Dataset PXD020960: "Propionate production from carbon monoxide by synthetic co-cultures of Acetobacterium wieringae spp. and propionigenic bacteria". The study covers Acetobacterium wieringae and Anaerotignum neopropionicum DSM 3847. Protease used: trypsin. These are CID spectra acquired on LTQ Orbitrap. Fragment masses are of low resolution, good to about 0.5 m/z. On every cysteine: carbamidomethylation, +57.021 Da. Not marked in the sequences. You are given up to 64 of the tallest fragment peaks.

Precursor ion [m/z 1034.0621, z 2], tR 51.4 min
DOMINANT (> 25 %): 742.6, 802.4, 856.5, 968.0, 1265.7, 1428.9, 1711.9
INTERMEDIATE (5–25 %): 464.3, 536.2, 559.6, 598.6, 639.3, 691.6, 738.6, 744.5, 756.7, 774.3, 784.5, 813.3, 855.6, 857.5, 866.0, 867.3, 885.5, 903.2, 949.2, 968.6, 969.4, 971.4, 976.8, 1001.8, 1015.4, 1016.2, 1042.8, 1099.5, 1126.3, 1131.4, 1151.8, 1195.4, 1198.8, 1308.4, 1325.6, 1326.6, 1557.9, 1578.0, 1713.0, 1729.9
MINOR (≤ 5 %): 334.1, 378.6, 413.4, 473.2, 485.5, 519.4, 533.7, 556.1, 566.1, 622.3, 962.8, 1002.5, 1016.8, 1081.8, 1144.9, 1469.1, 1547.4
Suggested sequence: IGGQPGEYPTVLIGSIFYR
P(correct): 90%
Modifications: none | Mass error: +12.6 ppm | Cleavages seen: 11 of 18 | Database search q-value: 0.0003
Fragment matches: 485.5 y3; 598.6 y4; 742.6 y6; 855.6 y7; 968.6 y8; 1265.7 y11; 1428.9 y12; 1557.9 y13; 1711.9 y15; 856.5 y15^2; 949.2 y17^2; 639.3 b7; 802.4 b8; 1099.5 b11; 1325.6 b13; 1729.9 b17; 1151.8 y10-NH3; 622.3 b7-NH3; 784.5 b8-H2O; 1081.8 b11-H2O; 774.3 a8; 1326.6 b13 M+1